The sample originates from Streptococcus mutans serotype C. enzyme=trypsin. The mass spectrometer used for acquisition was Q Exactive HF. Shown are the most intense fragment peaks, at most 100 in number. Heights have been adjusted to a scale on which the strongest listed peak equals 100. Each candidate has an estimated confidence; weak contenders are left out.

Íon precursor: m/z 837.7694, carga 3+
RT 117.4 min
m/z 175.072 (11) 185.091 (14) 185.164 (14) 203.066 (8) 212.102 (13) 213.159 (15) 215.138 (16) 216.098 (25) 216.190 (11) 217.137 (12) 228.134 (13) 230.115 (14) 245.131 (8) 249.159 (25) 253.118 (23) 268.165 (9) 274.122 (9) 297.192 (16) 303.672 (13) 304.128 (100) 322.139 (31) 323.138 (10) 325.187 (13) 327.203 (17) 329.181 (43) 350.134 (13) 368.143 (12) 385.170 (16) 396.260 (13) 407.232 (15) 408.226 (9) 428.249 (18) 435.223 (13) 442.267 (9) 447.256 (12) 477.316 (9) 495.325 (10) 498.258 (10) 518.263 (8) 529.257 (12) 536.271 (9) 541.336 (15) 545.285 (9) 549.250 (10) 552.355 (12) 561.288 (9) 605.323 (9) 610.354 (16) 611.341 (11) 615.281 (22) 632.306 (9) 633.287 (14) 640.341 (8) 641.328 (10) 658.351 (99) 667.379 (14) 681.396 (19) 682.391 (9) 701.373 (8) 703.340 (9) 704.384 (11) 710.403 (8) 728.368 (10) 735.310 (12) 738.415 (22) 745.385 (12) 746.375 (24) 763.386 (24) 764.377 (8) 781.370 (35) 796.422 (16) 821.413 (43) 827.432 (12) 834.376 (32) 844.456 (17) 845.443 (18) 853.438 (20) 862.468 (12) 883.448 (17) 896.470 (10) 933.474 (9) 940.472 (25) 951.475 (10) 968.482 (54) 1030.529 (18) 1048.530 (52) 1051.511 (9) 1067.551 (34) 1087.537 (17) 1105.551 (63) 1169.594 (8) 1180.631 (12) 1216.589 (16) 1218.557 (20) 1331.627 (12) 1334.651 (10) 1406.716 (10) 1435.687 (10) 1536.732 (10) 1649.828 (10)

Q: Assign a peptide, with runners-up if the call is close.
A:
1. GTYITNLVLTTTQGPGIKVDAN[Deamidated]SF, 98%

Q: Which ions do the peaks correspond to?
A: y2 (253.118) | y3 (368.143) | y7 (781.370) | y9 (951.475) | y10 (1048.530) | y11 (1105.551) | y13 (1334.651) | y14 (1435.687) | y15 (1536.732) | y16 (1649.828) | b3 (322.139) | b4 (435.223) | b5 (536.271) | b7 (763.386) | b8 (862.468) | y3-H2O (350.134) | y9-H2O (933.474) | y10-H2O (1030.529) | y11-H2O (1087.537) | y12-NH3 (1216.589) | b3-H2O (304.128) | b5-H2O (518.263) | b6-H2O (632.306) | b6-NH3 (633.287) | b7-H2O (745.385) | b7-NH3 (746.375) | b8-H2O (844.456) | b8-NH3 (845.443) | int. GPG (212.102) | int. PGI (268.165) | int. GPGI (325.187) | int. NLV (327.203) | int. ITN (329.181) | int. PGIK (396.260) | int. TNLV (428.249) | int. ITNL (442.267) | int. PGIKV (495.325) | int. PGIKVD (610.354)

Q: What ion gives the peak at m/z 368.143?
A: What appears at m/z 368.143 is y3, namely the last 3 residues (NSF), charge 1+.

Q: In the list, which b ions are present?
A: b3, b4, b5, b7 and b8.